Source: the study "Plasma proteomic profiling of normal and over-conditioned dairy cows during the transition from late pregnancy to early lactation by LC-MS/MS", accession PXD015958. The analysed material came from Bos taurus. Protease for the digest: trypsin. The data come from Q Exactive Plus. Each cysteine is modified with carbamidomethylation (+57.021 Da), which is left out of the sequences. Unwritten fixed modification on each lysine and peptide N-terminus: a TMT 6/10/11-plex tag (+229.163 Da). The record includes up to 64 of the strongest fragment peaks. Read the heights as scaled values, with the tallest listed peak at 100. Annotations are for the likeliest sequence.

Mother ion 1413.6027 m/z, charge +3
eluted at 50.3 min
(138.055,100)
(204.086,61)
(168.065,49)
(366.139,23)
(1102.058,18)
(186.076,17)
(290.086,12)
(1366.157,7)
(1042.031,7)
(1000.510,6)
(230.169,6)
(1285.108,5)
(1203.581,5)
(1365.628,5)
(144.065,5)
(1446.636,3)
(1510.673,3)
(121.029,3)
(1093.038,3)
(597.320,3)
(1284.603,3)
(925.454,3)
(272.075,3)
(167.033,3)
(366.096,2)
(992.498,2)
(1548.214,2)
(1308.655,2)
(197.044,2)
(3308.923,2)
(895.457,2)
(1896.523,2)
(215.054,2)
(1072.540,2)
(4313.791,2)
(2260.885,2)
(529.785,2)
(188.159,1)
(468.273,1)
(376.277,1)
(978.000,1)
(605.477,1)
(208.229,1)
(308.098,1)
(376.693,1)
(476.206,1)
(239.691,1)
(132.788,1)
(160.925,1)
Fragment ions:
y1: 376.277
b2: 468.273
b3: 597.320
b6: 925.454
b7: 1072.540
b9: 1308.655
y7-NH3^2+: 529.785
ox HexNAc fragment: 138.055
ox HexNAc fragment: 144.065
ox HexNAc-2H2O: 168.065
ox HexNAc-H2O: 186.076
ox HexNAc: 204.086
ox NeuGc-H2O: 290.086
ox NeuGc: 308.098
ox HexHexNAc: 366.139
Y0^2+: 1000.510
Y1^2+: 1102.058
Y2^2+: 1203.581
Y3^2+: 1284.603
Y4^2+: 1365.628
tag ion: 230.169
Y3^2+ iso1: 1285.108
Match: HTEQAEFHVSDN[Glycan:HexNAc4Hex5NeuGc2]K picked at isotope +2 (very likely, 90%)
Modified residues: an N-glycan of composition HexNAc4Hex5NeuGc2 on N12
Elemental formula: C165[13C]8H272N28[15N]2O91
Explained intensity: 84%
Bond coverage: 6 of 12
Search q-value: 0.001
Neutral mass: 4237.786 Da (M+2 peak)
Order not fixed by the main ion series: H1-T2, Q4-E6, H8-V9, S10-N12